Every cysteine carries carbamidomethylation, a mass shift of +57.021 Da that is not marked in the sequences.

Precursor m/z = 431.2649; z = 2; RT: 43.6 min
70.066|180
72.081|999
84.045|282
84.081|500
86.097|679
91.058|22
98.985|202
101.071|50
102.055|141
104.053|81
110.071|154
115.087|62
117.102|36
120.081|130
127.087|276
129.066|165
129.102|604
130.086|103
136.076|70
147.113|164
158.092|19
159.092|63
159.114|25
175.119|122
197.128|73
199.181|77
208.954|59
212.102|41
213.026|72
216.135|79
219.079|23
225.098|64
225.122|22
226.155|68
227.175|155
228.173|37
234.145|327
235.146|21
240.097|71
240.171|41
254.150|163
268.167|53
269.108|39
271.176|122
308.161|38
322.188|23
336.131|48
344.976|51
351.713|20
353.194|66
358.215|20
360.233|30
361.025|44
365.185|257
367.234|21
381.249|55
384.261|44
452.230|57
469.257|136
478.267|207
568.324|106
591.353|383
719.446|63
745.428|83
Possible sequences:
1. VK(+43.01)LLMSK, probability 50%
2. (+43.01)-VKLLMSK, probability 40%
Source protein: 40S ribosomal protein S6 (DPMN_110450, A0A9D4KD07) | Protein's organism: Dreissena polymorpha
Assignments (first sequence):
- immonium V, 72.081
- immonium L/I, 86.097
- y(1)-H2O, 129.102
- immonium K-NH3, 84.081
- y(5), 591.353
- y(2), 234.145
- y(3), 365.185
- y(4), 478.267
- y(1), 147.113
- b(2)-NH3, 254.150
- LL internal, 227.175
- b(2), 271.176
- y(1)-NH3, 130.086
- y(6)-NH3, 745.428
- immonium M, 104.053
- y(2)-H2O, 216.135
- LL-CO internal, 199.181
- b(3), 384.261
- b(4)-H2O^2, 240.171
- MS internal, 219.079
- b(3)-NH3, 367.234
- b(6)^2, 358.215

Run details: Source organism: Dreissena polymorpha. Proteins were cut into peptides with trypsin. The data come from Q Exactive HF.